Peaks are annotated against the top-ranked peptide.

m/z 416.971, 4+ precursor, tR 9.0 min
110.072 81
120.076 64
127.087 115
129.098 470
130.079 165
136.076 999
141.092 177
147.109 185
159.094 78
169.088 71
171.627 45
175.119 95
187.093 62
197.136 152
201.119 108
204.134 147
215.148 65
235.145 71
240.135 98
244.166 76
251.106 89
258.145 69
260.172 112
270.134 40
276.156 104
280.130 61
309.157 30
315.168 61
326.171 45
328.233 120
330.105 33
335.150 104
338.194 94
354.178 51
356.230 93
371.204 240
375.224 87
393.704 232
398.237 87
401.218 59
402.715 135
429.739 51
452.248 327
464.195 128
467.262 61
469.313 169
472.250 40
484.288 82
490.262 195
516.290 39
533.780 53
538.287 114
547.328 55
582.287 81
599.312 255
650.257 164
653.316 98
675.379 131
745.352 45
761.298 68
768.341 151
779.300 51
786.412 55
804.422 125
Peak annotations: 204.134: y2, 490.262: y5, 675.379: y6, 338.194: y6^2, 804.422: y7, 402.715: y7^2, 452.248: y8^2, 533.780: y9^2, 484.288: b4, 599.312: b5, 315.168: y3-17, 472.250: y5-18, 786.412: y7-18, 240.135: b2-17, 467.262: b4-17, 582.287: b5-17, 745.352: b6-17, 136.076: imm Y
Putative peptide: KQINDYVEK(cam)GTQGK
P(correct): 0.75
Competing matches: anything else, 0.25
Neutral mass: 1663.855 Da

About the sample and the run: This sample is of Homo sapiens origin. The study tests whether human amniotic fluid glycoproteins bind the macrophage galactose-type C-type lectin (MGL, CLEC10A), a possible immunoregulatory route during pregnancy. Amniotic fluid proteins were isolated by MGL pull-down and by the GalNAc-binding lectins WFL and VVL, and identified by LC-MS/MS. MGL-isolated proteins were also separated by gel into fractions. Sample conditions: material: amniotic fluid. Proteins were subjected to digestion with trypsin. The mass spectrometer was Orbitrap Exploris 480.